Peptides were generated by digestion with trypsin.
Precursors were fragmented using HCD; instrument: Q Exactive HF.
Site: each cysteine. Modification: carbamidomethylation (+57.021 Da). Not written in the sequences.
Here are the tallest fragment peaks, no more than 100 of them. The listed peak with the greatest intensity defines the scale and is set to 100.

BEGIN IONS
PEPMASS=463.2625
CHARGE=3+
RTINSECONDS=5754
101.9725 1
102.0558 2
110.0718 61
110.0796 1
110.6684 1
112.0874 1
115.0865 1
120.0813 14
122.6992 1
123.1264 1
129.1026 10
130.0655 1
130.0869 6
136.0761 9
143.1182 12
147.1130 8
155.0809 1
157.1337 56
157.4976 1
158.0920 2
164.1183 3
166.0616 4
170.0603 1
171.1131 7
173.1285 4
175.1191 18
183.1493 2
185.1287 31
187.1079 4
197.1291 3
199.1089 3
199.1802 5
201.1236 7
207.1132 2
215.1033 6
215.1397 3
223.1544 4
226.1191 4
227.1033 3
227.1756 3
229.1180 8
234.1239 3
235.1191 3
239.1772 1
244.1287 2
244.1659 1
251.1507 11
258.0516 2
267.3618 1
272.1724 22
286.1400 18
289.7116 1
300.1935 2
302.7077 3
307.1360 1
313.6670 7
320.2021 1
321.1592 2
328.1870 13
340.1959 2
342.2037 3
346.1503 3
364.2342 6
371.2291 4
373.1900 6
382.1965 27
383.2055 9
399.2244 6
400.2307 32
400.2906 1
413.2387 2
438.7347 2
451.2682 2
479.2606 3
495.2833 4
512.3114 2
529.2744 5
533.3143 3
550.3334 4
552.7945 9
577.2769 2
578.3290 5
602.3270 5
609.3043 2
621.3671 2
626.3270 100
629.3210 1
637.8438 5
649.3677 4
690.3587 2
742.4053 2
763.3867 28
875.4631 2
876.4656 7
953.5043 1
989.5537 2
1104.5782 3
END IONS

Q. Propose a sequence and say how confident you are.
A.
  LAVDLLHPEPQR (firm, 99%)

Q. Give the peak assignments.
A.
102.0558: imm(E)
110.0718: imm(H)
112.0874: imm(R-NH3)
143.1182: internal-AV-CO
157.1337: a(2)
158.0920: y(1)-NH3
171.1131: internal-AV
175.1191: y(1)
185.1287: b(2)
187.1079: internal-VD-CO
199.1089: internal-PE-CO
199.1802: internal-LL-CO
201.1236: internal-DL-CO
215.1033: internal-VD
223.1544: internal-LH-CO
226.1191: internal-PQ
227.1033: internal-PE
227.1756: internal-LL
229.1180: internal-DL
235.1191: internal-HP
251.1507: internal-LH
286.1400: internal-AVD
313.6670: y(5)^2
328.1870: internal-VDL
342.2037: internal-DLL
364.2342: internal-LLH
371.2291: a(4)
373.1900: y(6)-H2O^2
382.1965: y(6)^2
383.2055: y(3)-NH3
399.2244: b(4)
400.2307: y(3)
438.7347: y(7)^2
479.2606: internal-DLLH
495.2833: y(8)^2
512.3114: b(5)
529.2744: y(4)
552.7945: y(9)^2
602.3270: y(10)^2
609.3043: y(5)-NH3
626.3270: y(5)
637.8438: y(11)^2
763.3867: y(6)
876.4656: y(7)
989.5537: y(8)
1104.5782: y(9)